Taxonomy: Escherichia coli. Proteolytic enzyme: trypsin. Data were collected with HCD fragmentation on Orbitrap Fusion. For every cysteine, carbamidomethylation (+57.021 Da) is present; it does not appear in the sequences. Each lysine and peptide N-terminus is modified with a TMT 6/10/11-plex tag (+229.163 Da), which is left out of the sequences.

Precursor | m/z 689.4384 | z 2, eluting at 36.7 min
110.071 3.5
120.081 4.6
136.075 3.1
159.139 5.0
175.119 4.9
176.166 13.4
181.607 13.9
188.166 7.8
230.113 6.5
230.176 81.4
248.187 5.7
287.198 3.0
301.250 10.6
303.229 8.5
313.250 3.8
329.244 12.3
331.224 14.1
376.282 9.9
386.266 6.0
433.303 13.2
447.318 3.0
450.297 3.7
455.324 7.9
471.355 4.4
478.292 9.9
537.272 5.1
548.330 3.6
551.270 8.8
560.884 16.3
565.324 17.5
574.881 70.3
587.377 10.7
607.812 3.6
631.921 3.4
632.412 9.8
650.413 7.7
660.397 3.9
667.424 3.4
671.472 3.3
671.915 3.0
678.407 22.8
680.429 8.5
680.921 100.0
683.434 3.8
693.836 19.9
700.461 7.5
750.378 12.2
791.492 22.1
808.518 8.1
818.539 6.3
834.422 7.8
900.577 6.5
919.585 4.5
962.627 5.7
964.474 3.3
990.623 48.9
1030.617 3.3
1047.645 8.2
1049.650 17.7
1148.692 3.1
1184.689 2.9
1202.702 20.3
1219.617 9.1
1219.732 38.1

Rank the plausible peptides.
TFSIIKPN (confidence 0.98)

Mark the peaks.
120.081 = Imm-F; 230.113 = y2; 303.229 = a1; 331.224 = b1; 450.297 = a2; 455.324 = int KP; 471.355 = int IK; 478.292 = b2; 565.324 = b3; 574.881 = b6++; 587.377 = y3; 650.413 = a4; 660.397 = b4-H2O; 671.472 = int SIIK; 678.407 = b4; 680.429 = parent-H2O++; 680.921 = parent-NH3++; 683.434 = y4-NH3; 700.461 = y4; 791.492 = b5; 900.577 = y6; 1030.617 = y7-NH3; 1047.645 = y7

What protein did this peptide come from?
Nucleoside diphosphate kinase (ndk, P0A764), residues 6 to 13.